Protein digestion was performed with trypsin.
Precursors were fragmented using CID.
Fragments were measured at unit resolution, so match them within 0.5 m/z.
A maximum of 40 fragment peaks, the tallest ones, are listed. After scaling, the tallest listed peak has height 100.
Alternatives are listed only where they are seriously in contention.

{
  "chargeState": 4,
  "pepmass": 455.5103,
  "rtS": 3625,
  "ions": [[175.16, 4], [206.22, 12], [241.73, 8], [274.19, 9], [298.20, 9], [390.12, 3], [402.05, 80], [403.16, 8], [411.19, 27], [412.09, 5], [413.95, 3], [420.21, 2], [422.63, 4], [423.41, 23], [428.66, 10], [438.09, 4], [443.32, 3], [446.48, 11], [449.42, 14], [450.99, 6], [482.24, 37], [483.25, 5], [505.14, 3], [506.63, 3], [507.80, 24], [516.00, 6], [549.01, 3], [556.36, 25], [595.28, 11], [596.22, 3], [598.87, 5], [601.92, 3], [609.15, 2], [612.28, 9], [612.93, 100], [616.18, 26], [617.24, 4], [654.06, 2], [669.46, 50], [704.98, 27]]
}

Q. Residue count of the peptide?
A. Its length is 13 residues.

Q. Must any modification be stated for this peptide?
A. Yes. Modification list: a TMT 6/10/11-plex tag on the N-terminus and carbamidomethylation on C1.

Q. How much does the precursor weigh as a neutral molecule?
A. The neutral mass is 1818.012 Da, from (m/z − 1.00728) × 4.

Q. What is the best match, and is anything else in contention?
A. [TMT6plex]-C[Carbamidomethyl]PELREPLLAHVR (confidence 99%)

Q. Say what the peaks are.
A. b8 2+ (612.93); y10 3+ (402.05); b9 2+ (669.46); y4 (482.24); b10 2+ (704.98); y3 (411.19); b3 (616.18); b7 2+ (556.36); b6 2+ (507.80); y3 2+ (206.22); y5 (595.28); y5 2+ (298.20); y2 (274.19); y4 2+ (241.73); y4 isotope (483.25); y3 isotope (412.09); b3 isotope (617.24); y1 (175.16); b5 2+ (443.32); y5 isotope (596.22); b1 (390.12)

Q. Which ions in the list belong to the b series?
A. b1, b3, b5, b6, b7, b8, b9 and b10.

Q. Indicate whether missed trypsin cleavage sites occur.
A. 1, after R5.

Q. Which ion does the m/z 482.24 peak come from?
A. The signal at m/z 482.24 corresponds to y4, namely the last 4 residues (AHVR), charge 1+.

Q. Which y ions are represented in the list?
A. y1, y2, y3, y4, y5 and y10.